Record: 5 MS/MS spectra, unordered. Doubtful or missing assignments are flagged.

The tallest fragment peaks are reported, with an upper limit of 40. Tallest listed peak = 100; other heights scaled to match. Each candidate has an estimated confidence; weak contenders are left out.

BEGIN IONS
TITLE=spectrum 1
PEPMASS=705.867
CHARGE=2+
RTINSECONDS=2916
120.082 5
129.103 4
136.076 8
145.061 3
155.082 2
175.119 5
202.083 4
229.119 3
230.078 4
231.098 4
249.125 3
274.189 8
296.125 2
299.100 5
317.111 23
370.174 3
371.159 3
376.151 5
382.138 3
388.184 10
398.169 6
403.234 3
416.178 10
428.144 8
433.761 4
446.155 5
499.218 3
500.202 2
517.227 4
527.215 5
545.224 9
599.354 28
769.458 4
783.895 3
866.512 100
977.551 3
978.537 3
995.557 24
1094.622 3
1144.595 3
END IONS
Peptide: SGGDVEPGLPVEVR [high]
Monoisotopic mass: 1409.7151 Da | Explained intensity: 82%
Fragment assignments: 175.119: y1, 274.189: y2, 403.234: y3, 599.354: y5, 769.458: y7, 866.512: y8, 433.761: y8++, 995.557: y9, 1094.622: y10, 145.061: b2, 202.083: b3, 317.111: b4, 416.178: b5, 545.224: b6, 977.551: y9-H2O, 978.537: y9-NH3, 299.100: b4-H2O, 398.169: b5-H2O, 527.215: b6-H2O, 388.184: a5, 517.227: a6, 155.082: internal PG, 229.119: internal VE, 230.078: internal GGD

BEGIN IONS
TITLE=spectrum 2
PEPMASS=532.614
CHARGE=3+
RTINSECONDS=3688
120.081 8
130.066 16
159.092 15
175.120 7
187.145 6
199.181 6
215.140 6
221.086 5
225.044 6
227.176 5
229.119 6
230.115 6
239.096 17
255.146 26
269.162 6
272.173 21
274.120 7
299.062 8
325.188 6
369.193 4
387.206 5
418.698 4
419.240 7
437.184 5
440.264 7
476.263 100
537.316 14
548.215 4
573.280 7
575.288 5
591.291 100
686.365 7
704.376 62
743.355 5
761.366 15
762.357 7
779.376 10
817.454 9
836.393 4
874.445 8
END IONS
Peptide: LTQYSWLLDGFPR [high]
Monoisotopic mass: 1594.8144 Da | Explained intensity: 82%
Fragment assignments: 175.120: y1, 272.173: y2, 419.240: y3, 476.263: y4, 591.291: y5, 704.376: y6, 817.454: y7, 215.140: b2, 779.376: b6, 255.146: y2-NH3, 573.280: y5-H2O, 686.365: y6-H2O, 325.188: b3-H2O, 575.288: b5-H2O, 761.366: b6-H2O, 874.445: b7-H2O, 187.145: a2, 199.181: internal LL-CO, 227.176: internal LL, 229.119: internal LD, 230.115: internal TQ, 274.120: internal SW, 369.193: internal SWL-H2O, 387.206: internal SWL, 437.184: internal YSW, 120.081: imm(F), 159.092: imm(W)

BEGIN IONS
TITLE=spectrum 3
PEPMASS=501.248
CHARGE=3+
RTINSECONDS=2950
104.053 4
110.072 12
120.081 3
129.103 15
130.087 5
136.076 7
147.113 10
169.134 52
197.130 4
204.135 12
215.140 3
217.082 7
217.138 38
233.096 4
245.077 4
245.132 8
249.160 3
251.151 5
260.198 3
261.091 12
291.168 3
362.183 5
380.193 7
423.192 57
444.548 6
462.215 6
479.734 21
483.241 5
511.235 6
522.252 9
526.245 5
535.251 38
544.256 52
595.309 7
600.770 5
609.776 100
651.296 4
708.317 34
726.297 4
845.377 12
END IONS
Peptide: [Acetyl]-KLMELHGEGSSSGK [medium]; else K[Acetyl]LMELHGEGSSSGK [very low]
Fragment assignments (first sequence): 147.113: y1, 204.135: y2, 291.168: y3, 522.252: y6, 651.296: y7, 708.317: y8, 845.377: y9, 423.192: y9++, 479.734: y10++, 544.256: y11++, 609.776: y12++, 444.548: y13+++, 129.103: y1-H2O, 130.087: y1-NH3, 535.251: y11-H2O++, 600.770: y12-H2O++, 217.138: internal LM-CO, 233.096: internal ME-CO, 245.132: internal LM, 251.151: internal LH, 261.091: internal ME, 362.183: internal ELH-H2O, 380.193: internal ELH, 511.235: internal MELH, 104.053: imm(M), 110.072: imm(H)

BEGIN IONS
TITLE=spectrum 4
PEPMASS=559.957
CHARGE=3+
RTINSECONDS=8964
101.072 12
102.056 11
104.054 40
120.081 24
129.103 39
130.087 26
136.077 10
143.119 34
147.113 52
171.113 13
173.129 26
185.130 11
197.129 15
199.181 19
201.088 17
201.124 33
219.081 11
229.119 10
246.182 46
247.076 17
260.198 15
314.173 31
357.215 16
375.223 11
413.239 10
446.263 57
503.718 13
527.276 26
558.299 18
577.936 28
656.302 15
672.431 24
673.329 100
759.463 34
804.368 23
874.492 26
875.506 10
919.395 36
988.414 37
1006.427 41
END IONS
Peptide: NSRSLDMDSIIAEVK [high]
Monoisotopic mass: 1676.8403 Da | Explained intensity: 80%
Fragment assignments: 147.113: y1, 246.182: y2, 375.223: y3, 446.263: y4, 672.431: y6, 759.463: y7, 874.492: y8, 558.299: b5, 673.329: b6, 804.368: b7, 919.395: b8, 1006.427: b9, 503.718: b9++, 129.103: y1-H2O, 130.087: y1-NH3, 357.215: y3-H2O, 656.302: b6-NH3, 988.414: b9-H2O, 173.129: internal SL-CO, 185.130: internal IA, 201.088: internal AE, 201.124: internal SL, 219.081: internal DM-CO, 229.119: internal LD, 247.076: internal DM, 314.173: internal IAE, 413.239: internal IAEV, 102.056: imm(E), 104.054: imm(M)

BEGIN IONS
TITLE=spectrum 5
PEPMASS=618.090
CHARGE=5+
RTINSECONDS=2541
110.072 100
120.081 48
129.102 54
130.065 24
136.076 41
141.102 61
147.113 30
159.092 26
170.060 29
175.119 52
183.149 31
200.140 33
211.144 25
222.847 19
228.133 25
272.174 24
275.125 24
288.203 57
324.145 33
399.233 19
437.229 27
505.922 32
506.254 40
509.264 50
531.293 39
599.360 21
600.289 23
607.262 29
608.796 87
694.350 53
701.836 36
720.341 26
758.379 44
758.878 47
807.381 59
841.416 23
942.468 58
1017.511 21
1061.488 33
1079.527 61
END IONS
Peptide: EHGIVTNWDDM[Oxidation]EKIWHHTFYNELR [fairly high]
Monoisotopic mass: 3085.4141 Da | Explained intensity: 62%
Fragment assignments: 175.119: y1, 288.203: y2, 531.293: y4, 694.350: y5, 841.416: y6, 942.468: y7, 1079.527: y8, 608.796: y9++, 701.836: y10++, 758.379: y11++, 505.922: y11+++, 399.233: y3-H2O, 600.289: y9-NH3++, 275.125: internal HH, 324.145: internal WH, 437.229: internal IWH, 110.072: imm(H), 120.081: imm(F), 136.076: imm(Y), 159.092: imm(W), 506.254: y11+++ isotope, 758.878: y11++ isotope

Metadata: The sample was taken from Homo sapiens. For these spectra the fragmentation method was HCD.